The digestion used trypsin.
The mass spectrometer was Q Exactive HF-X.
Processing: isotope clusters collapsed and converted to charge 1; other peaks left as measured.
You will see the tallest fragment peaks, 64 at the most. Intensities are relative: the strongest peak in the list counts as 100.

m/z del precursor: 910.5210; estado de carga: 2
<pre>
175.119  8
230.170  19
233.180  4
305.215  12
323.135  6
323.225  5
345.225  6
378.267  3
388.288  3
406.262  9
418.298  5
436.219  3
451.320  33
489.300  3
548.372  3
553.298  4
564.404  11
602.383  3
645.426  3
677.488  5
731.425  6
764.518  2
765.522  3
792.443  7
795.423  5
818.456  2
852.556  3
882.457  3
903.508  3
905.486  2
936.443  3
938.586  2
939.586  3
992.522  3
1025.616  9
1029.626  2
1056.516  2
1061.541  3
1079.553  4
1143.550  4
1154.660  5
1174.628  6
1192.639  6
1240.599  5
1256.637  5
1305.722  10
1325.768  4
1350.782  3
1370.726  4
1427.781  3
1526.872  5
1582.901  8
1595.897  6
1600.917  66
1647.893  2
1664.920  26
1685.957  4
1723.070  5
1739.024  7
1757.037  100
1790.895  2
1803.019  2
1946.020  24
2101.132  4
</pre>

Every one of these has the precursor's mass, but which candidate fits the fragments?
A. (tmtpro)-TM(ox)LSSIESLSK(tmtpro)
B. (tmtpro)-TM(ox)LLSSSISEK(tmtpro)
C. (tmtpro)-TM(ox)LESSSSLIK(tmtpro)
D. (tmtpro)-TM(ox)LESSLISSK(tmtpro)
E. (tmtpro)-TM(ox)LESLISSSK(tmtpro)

Choice C ((tmtpro)-TM(ox)LESSSSLIK(tmtpro)).

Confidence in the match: 0.99
Fragment assignments: cleaved tag 305.215, a1 378.267, b1 406.262, y1 451.320, b2-CH4SO 489.300, b2 553.298, y2 564.404, b3-CH4SO 602.383, y3 677.488, b4-CH4SO 731.425, y4 764.518, b4 795.423, b5-CH4SO 818.456, b5 882.457, b6-CH4SO 905.486, y6 938.586, b7-CH4SO 992.522, y7 1025.616, b7 1056.516, b8-CH4SO 1079.553, b8 1143.550, y8 1154.660, b9-CH4SO 1192.639, b9 1256.637, b10-CH4SO 1305.722, y10-CH4SO 1350.782